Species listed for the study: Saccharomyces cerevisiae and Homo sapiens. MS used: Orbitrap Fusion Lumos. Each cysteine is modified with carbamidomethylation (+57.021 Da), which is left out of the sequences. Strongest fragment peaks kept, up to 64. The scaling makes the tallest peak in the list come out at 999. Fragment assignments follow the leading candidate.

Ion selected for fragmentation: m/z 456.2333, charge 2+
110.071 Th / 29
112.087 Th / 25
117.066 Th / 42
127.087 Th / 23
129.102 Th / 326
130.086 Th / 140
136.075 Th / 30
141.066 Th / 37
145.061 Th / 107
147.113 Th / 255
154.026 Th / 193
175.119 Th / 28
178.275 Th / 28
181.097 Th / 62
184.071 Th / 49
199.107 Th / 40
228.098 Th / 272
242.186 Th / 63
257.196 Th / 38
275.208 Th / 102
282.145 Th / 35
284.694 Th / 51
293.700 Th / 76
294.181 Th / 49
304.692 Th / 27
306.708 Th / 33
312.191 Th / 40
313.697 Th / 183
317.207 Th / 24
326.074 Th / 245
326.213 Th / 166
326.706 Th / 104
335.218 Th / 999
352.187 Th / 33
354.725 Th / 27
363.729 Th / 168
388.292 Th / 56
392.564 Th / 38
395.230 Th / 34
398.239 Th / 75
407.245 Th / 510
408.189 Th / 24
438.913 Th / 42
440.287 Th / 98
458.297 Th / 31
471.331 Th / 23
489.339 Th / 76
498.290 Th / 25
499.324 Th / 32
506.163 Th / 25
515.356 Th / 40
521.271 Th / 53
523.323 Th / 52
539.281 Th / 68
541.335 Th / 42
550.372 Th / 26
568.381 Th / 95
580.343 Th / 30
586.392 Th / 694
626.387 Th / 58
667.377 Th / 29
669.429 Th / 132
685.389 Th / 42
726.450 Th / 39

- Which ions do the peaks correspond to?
  147.113 [y1 +K]; 275.208 [y2 +K]; 388.292 [y3 +L]; 489.339 [y4 +T]; 586.392 [y5 +P]; 293.700 [y5(2+)]; 145.061 [b2 +SG]; 326.074 [b3 +T(+79.97)]; 129.102 [y1-H2O]; 130.086 [y1-NH3]; 257.196 [y2-H2O]; 471.331 [y4-H2O]; 568.381 [y5-H2O]; 284.694 [y5-H2O(2+)]; 669.429 [y6-H3PO4]; 335.218 [y6-H3PO4(2+)]; 726.450 [y7-H3PO4]; 363.729 [y7-H3PO4(2+)]; 228.098 [b3-H3PO4]; 506.163 [b5-H2O]; 539.281 [b6-H3PO4]; 667.377 [b7-H3PO4]; 117.066 [a2]; 407.245 [precursor-H3PO4(2+)]; 181.097 [internal PT-H2O]; 199.107 [internal PT]; 242.186 [internal LK]; 294.181 [internal PTL-H2O]; 312.191 [internal PTL]; 440.287 [internal PTLK]

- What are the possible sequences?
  {"SGT(+79.97)PTLKK": "very strong, 99%"}

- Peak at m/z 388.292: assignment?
  It is y3 at m/z 388.292: the last 3 residues (LKK), charge 1+.

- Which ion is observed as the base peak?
  m/z 335.218 is labelled y6-H3PO4(2+), which refers to the last 6 residues (TPTLKK), charge 2+ after loss of phosphoric acid.

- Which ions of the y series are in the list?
  y1, y2, y3, y4 and y5.

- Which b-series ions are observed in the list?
  b2 and b3.